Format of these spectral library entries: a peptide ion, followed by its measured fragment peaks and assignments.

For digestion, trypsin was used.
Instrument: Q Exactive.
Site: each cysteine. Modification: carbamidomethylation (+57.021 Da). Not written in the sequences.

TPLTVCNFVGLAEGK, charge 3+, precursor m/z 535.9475
	120.0813; I=0.870 "imm(F)"
	129.1027; I=0.241 "y(1)-H2O"
	133.0432; I=0.093 "imm(C(cam))"
	136.0758; I=0.189
	147.1129; I=0.116 "y(1)"
	159.0922; I=0.232
	169.1338; I=0.120
	171.1131; I=0.133 "a(2)"
	187.1446; I=0.109
	204.1348; I=0.298 "y(2)"
	242.1504; I=0.119 "internal-GLA"
	294.1812; I=0.105 "b(3)-H2O"
	296.1982; I=0.088
	299.0623; I=0.193
	312.1919; I=0.110 "b(3)"
	315.1667; I=0.210 "y(3)-H2O"
	333.1770; I=0.129 "y(3)"
	362.2043; I=0.146
	371.2408; I=0.086
	395.2305; I=0.128 "b(4)-H2O"
	404.2146; I=0.237 "y(4)"
	413.2403; I=0.142 "b(4)"
	440.2629; I=0.334
	475.2873; I=0.167
	494.2973; I=0.250 "b(5)-H2O"
	512.3076; I=0.146 "b(5)"
	546.3253; I=0.227
	574.3209; I=1.000 "y(6)"
	591.3151; I=0.142
	672.3417; I=0.097 "b(6)"
	673.3918; I=0.372 "y(7)"
	686.2485; I=0.127
	732.4039; I=0.340
	768.3732; I=0.096 "b(7)-H2O"
	786.3840; I=0.272 "b(7)"
	821.4530; I=0.092
	826.3791; I=0.090
	996.4819; I=0.110
	1551.7784; I=0.088
	1552.3435; I=0.084
Certainty: 0.98

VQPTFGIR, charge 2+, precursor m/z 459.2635
	102.0551; I=0.051
	110.0715; I=0.079
	117.1020; I=0.322
	120.0810; I=0.118 "imm(F)"
	129.0656; I=0.043
	129.1020; I=0.130
	136.0750; I=0.066
	143.1173; I=0.054 "internal-GI-CO"
	147.1122; I=0.080
	167.0552; I=0.068
	171.1125; I=0.104 "internal-GI"
	173.1281; I=0.097
	175.1181; I=0.262 "y(1)"
	181.0965; I=0.060 "internal-PT-H2O"
	183.1124; I=0.125
	194.0806; I=0.127
	197.1282; I=0.093
	199.1072; I=0.070 "internal-PT"
	201.1226; I=0.187
	203.1206; I=0.109
	204.1339; I=0.132
	211.1072; I=0.176 "b(2)-NH3"
	215.1380; I=0.095
	225.0423; I=0.060
	228.1332; I=0.112 "b(2)"
	239.0948; I=0.089
	303.2016; I=0.071
	317.1743; I=0.067
	345.2240; I=0.048 "y(3)"
	345.6999; I=0.045 "y(6) 2+"
	371.2388; I=0.065
	442.5183; I=0.046
	492.2929; I=0.148 "y(4)"
	563.2914; I=0.105
	593.3385; I=0.188 "y(5)"
	646.3632; I=0.066
	672.3798; I=0.058 "y(6)-H2O"
	673.3687; I=0.059 "y(6)-NH3"
	690.3901; I=1.000 "y(6)"
	800.4409; I=0.062 "y(7)-H2O"
Certainty: 0.99

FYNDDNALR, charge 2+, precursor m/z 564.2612
	101.0704; I=0.044
	103.0547; I=0.022
	105.4902; I=0.020
	112.0703; I=0.027
	116.0712; I=0.016
	120.0811; I=0.785 "imm(F)"
	129.1025; I=0.032
	136.0761; I=1.000 "imm(Y)"
	147.1133; I=0.020
	158.0928; I=0.039 "y(1)-NH3"
	175.1195; I=0.179 "y(1)"
	189.0867; I=0.085
	209.0926; I=0.020
	235.1445; I=0.237
	263.1406; I=0.039
	275.1682; I=0.019
	283.1443; I=0.137 "a(2)"
	353.2192; I=0.023
	448.2774; I=0.025
	473.2845; I=0.127 "y(4)"
	588.3124; I=0.099 "y(5)"
	703.3380; I=0.047 "y(6)"
	736.4073; I=0.323
	800.3506; I=0.031 "y(7)-NH3"
	817.3798; I=0.236 "y(7)"
	865.4399; I=0.047
	980.4160; I=0.030
Certainty: 0.99

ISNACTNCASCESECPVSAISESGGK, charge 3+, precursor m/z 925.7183
	102.0550; I=0.113 "imm(E)"
	105.0668; I=0.034
	112.0376; I=0.045
	129.0660; I=0.031
	129.1026; I=0.072 "y(1)-H2O"
	133.0433; I=0.366 "imm(C(cam))"
	169.1335; I=0.339 "internal-PV-CO"
	197.1287; I=0.097 "internal-PV"
	199.0720; I=0.131 "internal-ES-H2O"
	204.1344; I=0.034 "y(2)"
	217.0823; I=0.055 "internal-ES"
	248.0698; I=0.049 "internal-SC"
	261.1554; I=0.124 "y(3)"
	262.0853; I=0.031 "internal-CT"
	284.1608; I=0.044 "internal-PVS"
	286.1050; I=0.034
	290.0799; I=0.143 "internal-CE"
	337.1862; I=0.051
	346.1180; I=0.035 "internal-NAC"
	348.1883; I=0.320 "y(4)"
	355.1980; I=0.044 "internal-PVSA"
	357.1591; I=0.067 "internal-CPV"
	359.1014; I=0.047 "internal-SCE-H2O"
	377.1136; I=0.108 "internal-SCE"
	386.2042; I=0.060 "b(4)"
	408.1570; I=0.037
	415.1354; I=0.033
	468.2795; I=0.041 "internal-PVSAI"
	477.2285; I=0.083 "y(5)"
	546.2402; I=0.087 "b(5)"
	564.2610; I=0.567 "y(6)"
	677.3428; I=0.203 "y(7)"
	748.3831; I=0.175 "y(8)"
	835.4134; I=0.809 "y(9)"
	934.4833; I=0.074 "y(10)"
	935.4744; I=0.070
	1031.5356; I=1.000 "y(11)"
	1191.5630; I=0.195 "y(12)"
	1329.0886; I=0.038
	2341.1655; I=0.057
Certainty: 0.99